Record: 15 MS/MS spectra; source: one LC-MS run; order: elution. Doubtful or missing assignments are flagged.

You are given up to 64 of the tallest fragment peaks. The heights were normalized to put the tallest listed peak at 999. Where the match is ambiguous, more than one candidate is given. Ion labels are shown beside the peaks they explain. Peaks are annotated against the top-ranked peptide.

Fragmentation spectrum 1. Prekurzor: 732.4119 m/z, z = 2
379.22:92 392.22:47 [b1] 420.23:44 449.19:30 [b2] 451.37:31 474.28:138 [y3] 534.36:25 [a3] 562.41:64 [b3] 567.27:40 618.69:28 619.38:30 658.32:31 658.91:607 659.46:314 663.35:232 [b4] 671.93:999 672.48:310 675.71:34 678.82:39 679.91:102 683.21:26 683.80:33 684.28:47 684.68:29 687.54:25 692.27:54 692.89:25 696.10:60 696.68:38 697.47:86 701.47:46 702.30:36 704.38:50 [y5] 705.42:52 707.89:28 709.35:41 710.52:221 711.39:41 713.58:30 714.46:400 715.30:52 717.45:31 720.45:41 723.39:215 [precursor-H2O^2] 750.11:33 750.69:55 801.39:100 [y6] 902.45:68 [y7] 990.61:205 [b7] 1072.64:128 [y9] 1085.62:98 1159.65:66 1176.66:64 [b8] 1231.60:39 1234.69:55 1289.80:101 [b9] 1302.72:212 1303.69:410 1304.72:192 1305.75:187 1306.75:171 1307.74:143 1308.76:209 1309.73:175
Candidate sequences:
1. (tmtpro)-SGLTPTEWLR | strong, 90%
Calculated monoisotopic mass: 1462.8105 Da
Precursor error: -0.8 ppm
Organism: Streptomyces formicae

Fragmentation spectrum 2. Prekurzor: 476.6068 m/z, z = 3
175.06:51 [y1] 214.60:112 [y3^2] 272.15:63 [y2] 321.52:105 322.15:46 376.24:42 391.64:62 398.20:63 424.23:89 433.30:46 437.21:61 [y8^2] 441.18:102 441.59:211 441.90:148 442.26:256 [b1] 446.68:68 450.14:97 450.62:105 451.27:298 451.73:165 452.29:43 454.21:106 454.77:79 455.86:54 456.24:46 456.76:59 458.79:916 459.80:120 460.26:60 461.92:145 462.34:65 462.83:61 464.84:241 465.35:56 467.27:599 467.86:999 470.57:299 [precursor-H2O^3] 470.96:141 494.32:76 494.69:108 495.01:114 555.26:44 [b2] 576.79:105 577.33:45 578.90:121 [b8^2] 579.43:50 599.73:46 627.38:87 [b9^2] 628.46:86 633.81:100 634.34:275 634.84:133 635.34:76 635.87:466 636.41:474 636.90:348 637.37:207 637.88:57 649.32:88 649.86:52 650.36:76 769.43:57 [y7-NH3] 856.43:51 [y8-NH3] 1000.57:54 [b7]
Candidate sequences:
1. (tmtpro)-HISGTAERPR | strong, 90%
Calculated monoisotopic mass: 1426.7965 Da
Precursor error: +1.4 ppm
Organism: Streptomyces formicae

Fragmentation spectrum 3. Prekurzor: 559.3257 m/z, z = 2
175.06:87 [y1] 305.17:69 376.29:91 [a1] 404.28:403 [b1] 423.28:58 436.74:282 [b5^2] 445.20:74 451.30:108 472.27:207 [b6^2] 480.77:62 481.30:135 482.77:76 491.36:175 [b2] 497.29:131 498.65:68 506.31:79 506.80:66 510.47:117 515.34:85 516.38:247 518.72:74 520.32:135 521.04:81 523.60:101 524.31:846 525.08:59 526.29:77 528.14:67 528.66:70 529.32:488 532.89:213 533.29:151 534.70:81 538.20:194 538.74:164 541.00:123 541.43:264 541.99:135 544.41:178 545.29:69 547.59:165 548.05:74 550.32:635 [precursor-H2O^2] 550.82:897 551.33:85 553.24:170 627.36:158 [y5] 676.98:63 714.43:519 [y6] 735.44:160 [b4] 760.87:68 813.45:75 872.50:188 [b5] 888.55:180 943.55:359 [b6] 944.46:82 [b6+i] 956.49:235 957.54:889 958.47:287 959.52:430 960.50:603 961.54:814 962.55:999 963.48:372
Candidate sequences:
1. (tmtpro)-VSPFHAR | strong, 95%
Calculated monoisotopic mass: 1116.6365 Da
Precursor error: +0.3 ppm
Organism: Streptomyces formicae

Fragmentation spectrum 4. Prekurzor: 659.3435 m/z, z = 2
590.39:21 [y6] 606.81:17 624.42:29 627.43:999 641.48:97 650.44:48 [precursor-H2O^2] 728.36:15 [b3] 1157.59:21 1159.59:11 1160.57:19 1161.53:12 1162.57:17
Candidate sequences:
1. (tmtpro)-M(ox)FESGIASR | weak, 60%

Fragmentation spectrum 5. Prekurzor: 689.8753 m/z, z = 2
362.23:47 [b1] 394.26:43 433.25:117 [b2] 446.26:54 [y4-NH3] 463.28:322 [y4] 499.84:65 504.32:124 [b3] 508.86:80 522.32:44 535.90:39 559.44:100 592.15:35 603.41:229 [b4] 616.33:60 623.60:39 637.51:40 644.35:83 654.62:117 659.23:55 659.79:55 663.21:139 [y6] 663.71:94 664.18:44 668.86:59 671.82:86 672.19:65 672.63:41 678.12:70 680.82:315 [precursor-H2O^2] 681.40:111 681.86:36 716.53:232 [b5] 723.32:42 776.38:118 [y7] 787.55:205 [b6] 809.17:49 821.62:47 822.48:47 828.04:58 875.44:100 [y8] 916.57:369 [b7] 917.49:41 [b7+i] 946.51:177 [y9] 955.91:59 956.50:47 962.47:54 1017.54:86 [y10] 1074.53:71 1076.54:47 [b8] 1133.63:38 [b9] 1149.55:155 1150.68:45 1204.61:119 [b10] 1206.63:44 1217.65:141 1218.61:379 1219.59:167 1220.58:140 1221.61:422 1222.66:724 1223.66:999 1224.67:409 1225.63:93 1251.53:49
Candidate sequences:
1. (tmtpro)-GAAVLAEC(cam)GAR | very strong, 99%
Calculated monoisotopic mass: 1377.7359 Da
Precursor error: +0.1 ppm
Organism: Streptomyces formicae

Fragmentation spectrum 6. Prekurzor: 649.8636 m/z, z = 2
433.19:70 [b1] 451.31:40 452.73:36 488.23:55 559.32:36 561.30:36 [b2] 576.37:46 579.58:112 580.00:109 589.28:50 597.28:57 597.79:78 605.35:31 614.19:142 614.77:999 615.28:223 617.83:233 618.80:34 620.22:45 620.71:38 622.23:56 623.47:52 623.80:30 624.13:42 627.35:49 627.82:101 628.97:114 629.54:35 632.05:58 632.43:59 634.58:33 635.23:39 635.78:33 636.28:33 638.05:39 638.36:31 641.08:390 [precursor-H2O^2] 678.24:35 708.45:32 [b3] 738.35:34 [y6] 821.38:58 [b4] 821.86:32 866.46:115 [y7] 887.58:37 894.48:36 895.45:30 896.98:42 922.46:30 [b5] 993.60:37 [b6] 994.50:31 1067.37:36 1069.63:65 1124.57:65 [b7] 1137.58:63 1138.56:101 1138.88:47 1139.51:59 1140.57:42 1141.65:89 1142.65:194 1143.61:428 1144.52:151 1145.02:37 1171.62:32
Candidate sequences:
1. (tmtpro)-QQFITAMR | strong, 90%
Calculated monoisotopic mass: 1297.7137 Da
Precursor error: -0.8 ppm
Organism: Streptomyces formicae

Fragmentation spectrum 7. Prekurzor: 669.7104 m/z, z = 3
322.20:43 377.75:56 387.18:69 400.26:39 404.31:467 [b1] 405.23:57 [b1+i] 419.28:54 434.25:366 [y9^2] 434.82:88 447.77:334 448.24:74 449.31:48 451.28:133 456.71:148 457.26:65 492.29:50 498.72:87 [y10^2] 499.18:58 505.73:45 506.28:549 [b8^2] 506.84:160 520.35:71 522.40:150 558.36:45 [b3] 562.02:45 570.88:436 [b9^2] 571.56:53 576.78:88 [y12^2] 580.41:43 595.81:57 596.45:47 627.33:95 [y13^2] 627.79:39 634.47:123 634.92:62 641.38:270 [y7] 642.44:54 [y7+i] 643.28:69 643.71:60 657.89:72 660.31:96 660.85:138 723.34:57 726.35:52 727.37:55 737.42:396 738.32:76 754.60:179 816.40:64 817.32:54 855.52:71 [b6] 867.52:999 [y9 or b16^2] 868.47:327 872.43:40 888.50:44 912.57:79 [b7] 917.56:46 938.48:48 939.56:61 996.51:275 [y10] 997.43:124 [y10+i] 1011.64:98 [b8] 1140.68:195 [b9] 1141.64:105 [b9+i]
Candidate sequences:
1. (tmtpro)-VPGPVTGVEPEPGGGVVR | strong, 90%
Calculated monoisotopic mass: 2006.1121 Da
Precursor error: -1.4 ppm
Organism: Streptomyces formicae

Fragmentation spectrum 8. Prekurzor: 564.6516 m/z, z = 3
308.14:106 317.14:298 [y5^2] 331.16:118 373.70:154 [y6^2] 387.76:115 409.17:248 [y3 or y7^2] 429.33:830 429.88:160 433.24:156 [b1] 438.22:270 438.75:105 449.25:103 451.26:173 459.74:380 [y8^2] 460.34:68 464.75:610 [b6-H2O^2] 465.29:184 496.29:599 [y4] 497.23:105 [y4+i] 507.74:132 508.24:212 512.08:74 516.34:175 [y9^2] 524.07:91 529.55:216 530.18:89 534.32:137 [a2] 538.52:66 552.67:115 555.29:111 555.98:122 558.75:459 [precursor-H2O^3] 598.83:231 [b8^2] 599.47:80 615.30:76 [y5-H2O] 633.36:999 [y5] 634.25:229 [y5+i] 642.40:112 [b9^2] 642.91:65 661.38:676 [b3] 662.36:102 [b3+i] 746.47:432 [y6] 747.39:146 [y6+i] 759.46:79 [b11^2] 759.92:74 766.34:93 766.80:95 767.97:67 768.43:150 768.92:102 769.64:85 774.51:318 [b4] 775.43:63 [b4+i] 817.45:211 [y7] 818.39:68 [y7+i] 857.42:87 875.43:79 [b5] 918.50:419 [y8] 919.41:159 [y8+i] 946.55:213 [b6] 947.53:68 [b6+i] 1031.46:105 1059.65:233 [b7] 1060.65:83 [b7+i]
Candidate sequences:
1. (tmtpro)-QEVITALHSYAR | very strong, 99%
Calculated monoisotopic mass: 1690.9327 Da
Precursor error: +0.2 ppm
Organism: Streptomyces formicae

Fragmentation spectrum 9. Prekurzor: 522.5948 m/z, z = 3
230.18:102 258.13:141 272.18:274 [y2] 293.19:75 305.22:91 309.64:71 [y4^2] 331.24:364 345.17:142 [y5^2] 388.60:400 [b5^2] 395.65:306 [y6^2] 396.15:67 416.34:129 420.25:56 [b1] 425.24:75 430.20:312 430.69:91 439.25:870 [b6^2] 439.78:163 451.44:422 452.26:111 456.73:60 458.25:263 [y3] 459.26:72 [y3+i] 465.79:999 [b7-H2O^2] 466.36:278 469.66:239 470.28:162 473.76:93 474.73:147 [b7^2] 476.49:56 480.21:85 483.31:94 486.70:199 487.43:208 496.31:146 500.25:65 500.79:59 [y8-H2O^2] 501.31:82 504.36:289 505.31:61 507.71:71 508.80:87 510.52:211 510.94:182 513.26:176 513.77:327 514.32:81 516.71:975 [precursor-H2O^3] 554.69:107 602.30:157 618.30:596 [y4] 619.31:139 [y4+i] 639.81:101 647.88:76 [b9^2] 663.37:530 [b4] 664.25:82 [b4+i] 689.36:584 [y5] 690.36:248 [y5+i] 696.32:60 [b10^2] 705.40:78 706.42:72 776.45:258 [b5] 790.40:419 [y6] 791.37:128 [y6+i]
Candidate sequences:
1. (tmtpro)-DAGDLTAC(cam)WPR | very strong, 99%
Calculated monoisotopic mass: 1564.7629 Da
Precursor error: -0.2 ppm
Organism: Streptomyces formicae

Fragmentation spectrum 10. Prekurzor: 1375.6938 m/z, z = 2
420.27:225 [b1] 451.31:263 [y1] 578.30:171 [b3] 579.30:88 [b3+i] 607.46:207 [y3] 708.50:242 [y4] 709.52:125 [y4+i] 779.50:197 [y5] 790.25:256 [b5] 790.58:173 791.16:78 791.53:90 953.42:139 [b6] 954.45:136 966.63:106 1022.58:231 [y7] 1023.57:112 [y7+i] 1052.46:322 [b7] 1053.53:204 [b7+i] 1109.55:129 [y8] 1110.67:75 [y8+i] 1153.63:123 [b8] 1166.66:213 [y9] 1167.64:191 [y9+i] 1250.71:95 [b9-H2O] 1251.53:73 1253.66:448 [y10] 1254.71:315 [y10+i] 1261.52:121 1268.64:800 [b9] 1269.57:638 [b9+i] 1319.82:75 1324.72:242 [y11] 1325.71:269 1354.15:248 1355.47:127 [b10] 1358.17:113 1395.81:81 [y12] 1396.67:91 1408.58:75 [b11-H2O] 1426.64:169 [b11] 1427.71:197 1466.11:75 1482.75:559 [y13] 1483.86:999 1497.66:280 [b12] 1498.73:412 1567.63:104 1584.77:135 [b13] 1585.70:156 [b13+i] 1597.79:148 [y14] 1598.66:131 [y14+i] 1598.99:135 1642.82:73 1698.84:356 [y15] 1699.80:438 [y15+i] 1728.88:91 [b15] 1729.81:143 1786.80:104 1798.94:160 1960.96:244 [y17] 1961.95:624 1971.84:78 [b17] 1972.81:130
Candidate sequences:
1. (tmtpro)-DGTPDYVTDSAASGSGWATGVK(tmtpro) | very strong, 99%
Calculated monoisotopic mass: 2749.3692 Da
Precursor error: +1.4 ppm
Organism: Streptomyces formicae

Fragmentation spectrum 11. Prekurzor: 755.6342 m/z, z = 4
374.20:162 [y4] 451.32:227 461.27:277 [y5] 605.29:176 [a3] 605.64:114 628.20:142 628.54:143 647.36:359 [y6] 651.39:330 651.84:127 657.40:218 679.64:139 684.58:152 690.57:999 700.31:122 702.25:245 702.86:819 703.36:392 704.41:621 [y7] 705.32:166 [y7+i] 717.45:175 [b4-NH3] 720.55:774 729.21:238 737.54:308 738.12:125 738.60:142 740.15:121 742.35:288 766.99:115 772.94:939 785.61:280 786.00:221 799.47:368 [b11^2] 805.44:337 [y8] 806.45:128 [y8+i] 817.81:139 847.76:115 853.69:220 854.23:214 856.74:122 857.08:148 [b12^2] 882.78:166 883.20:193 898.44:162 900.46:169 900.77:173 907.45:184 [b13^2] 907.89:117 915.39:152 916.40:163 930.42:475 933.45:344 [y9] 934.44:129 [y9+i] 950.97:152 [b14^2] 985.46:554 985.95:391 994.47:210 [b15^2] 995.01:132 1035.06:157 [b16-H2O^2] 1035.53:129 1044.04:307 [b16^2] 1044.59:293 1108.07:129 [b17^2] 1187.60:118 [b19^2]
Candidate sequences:
1. (tmtpro)-VDNTTWLHQVVDTSSVQTGWSAAGR | very strong, 99%
Calculated monoisotopic mass: 3018.5120 Da
Precursor error: -1.4 ppm
Organism: Streptomyces formicae

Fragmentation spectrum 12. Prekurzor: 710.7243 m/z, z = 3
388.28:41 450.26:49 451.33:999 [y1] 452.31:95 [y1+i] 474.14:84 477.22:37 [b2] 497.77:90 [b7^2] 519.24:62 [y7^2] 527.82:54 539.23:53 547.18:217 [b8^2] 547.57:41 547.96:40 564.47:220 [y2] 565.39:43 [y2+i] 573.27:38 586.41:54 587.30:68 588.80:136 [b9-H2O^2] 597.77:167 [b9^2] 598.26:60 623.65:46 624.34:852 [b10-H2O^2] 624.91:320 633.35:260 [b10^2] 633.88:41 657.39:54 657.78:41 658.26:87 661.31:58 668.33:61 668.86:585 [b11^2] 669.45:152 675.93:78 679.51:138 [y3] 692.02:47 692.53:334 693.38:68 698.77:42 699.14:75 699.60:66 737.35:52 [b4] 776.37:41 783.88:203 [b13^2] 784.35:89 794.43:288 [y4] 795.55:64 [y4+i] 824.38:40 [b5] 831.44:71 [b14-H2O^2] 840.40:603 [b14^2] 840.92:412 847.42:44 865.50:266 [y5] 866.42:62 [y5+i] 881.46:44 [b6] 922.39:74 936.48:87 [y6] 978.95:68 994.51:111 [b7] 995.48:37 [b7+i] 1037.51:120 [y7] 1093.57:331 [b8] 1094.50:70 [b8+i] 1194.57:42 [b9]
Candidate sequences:
1. (tmtpro)-GDPYSGLVTAADDLK(tmtpro) | very strong, 99%
Calculated monoisotopic mass: 2129.1501 Da
Precursor error: +0.4 ppm
Organism: Streptomyces formicae

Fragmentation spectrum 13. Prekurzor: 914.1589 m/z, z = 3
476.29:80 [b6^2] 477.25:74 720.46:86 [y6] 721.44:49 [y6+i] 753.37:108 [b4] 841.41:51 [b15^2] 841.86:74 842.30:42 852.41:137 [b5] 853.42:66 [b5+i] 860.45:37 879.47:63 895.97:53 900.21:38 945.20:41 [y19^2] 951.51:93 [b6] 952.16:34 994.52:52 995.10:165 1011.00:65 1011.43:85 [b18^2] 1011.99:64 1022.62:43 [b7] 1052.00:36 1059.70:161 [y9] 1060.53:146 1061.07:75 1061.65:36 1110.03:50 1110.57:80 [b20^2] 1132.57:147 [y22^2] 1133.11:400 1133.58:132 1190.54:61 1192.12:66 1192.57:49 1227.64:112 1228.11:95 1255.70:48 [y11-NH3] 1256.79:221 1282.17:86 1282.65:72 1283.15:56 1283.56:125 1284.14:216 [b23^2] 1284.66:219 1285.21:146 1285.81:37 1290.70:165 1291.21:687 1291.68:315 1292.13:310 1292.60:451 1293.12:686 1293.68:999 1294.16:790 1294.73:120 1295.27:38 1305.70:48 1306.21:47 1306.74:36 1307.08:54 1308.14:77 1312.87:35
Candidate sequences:
1. (tmtpro)-GDFEVVASGGTSGGRPLEVVYALR | strong, 90%
Calculated monoisotopic mass: 2739.4516 Da
Precursor error: +1.2 ppm
Organism: Streptomyces formicae

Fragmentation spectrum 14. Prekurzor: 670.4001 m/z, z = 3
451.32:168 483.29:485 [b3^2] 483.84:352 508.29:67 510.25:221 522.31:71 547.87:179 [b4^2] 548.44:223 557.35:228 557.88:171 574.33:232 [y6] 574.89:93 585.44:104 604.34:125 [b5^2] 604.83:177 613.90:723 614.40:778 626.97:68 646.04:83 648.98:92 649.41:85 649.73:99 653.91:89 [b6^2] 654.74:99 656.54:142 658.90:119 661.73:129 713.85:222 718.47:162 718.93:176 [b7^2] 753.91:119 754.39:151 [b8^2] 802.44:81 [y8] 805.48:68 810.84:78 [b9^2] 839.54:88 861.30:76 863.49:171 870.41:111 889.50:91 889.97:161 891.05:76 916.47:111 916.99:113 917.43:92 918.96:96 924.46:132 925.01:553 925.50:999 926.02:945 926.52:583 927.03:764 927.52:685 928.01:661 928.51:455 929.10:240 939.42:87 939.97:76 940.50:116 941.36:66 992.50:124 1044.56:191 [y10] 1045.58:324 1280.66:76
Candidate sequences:
1. (tmtpro)-K(tmtpro)IDEIVEAIGSAR | strong, 90%
Calculated monoisotopic mass: 2008.1814 Da
Precursor error: -1.4 ppm
Organism: Streptomyces formicae

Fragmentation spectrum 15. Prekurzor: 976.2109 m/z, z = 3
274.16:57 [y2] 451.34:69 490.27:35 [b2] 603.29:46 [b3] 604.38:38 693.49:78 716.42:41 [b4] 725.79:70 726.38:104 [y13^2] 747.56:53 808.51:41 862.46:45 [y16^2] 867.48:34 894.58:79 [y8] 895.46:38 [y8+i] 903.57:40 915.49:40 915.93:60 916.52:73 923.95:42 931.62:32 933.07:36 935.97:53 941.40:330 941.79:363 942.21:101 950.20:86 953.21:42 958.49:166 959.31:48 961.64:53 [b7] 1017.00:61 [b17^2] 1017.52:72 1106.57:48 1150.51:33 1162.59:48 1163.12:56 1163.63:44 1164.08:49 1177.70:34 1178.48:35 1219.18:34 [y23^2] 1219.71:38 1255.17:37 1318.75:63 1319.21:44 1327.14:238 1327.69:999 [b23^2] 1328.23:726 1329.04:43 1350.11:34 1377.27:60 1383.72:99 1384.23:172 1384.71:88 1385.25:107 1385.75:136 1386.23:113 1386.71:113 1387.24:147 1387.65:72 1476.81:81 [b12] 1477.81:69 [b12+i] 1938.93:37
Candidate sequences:
1. (tmtpro)-NAIISASELASDLTGERPPVVLDVR | strong, 90%
Calculated monoisotopic mass: 2925.6096 Da
Precursor error: +0.4 ppm
Organism: Streptomyces formicae

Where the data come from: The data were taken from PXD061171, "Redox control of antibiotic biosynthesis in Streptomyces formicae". Sample origin: Streptomyces formicae. Sample details: material: whole-cell biomass; medium: SFM agar; time: 5 days growth. enzyme=trypsin. Instrument: Orbitrap Eclipse (fragmentation by CID). MS2 resolution: low (0.5 m/z tolerance).